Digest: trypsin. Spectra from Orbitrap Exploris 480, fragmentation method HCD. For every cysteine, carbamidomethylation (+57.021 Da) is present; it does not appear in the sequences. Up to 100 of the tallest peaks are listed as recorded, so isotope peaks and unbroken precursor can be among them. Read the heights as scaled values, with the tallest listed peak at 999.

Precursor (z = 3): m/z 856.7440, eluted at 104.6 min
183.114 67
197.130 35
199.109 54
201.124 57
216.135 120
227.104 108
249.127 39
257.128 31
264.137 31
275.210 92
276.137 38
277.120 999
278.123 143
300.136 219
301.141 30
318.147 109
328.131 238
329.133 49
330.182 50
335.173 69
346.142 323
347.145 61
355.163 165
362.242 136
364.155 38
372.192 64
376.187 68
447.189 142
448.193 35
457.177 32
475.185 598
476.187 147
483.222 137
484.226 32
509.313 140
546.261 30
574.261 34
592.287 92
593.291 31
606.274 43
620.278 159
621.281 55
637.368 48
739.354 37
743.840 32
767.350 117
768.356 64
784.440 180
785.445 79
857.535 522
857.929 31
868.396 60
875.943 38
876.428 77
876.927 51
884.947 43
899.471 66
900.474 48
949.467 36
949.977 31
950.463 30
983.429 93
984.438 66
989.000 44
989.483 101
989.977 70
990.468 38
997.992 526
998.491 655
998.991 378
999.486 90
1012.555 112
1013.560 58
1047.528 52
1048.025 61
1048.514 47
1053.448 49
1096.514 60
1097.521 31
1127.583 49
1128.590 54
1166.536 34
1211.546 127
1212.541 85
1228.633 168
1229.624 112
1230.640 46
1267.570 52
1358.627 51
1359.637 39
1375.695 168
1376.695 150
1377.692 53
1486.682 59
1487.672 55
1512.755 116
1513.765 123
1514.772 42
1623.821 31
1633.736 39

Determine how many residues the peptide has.
21 residues in total.

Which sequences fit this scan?
[-17.0265]-QSFEVPEQQHFTDLDFQFSKK
P(correct): 99%

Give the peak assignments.
275.210 y(2)+ +KK, 362.242 y(3)+ +S, 509.313 y(4)+ +F, 637.368 y(5)+ +Q, 784.440 y(6)+ +F, 899.471 y(7)+ +D, 1012.555 y(8)+ +L, 1127.583 y(9)+ +D, 1228.633 y(10)+ +T, 1375.695 y(11)+ +F, 1512.755 y(12)+ +H, 884.947 y(14)++ +QQ, 949.467 y(15)++ +E, 997.992 y(16)++ +P, 1047.528 y(17)++ +V, 346.142 b(3)+ +[-17.0265]-QSF, 475.185 b(4)+ +E, 574.261 b(5)+ +V, 1211.546 b(20)++, 875.943 y(14)-H2O++, 876.428 y(14)-NH3++, 989.000 y(16)-H2O++, 989.483 y(16)-NH3++, 328.131 b(3)-H2O+, 457.177 b(4)-H2O+, 318.147 a(3)+, 447.189 a(4)+, 546.261 a(5)+, 197.130 int. VP, 199.109 int. PE-CO, 216.135 int. SK, 227.104 int. PE, 249.127 int. FT, 257.128 int. QQ, 276.137 int. FQ, 277.120 int. FE, 355.163 int. PEQ, 364.155 int. SFE, 483.222 int. PEQQ, 767.350 int. PEQQHF, 278.123 int. FE M+1, 329.133 b(3)-H2O+ M+1, 347.145 b(3)+ M+1, 448.193 a(4)+ M+1, 476.187 b(4)+ M+1, 484.226 int. PEQQ M+1, 768.356 int. PEQQHF M+1, 785.445 y(6)+ M+1, 876.927 y(14)-NH3++ M+1, 900.474 y(7)+ M+1, 949.977 y(15)++ M+1, 989.977 y(16)-NH3++ M+1, 998.491 y(16)++ M+1, 998.991 y(16)++ M+2, 999.486 y(16)++ M+3, 1013.560 y(8)+ M+1, 1048.025 y(17)++ M+1, 1128.590 y(9)+ M+1, 1376.695 y(11)+ M+1, 1377.692 y(11)+ M+2, 1513.765 y(12)+ M+1, 1514.772 y(12)+ M+2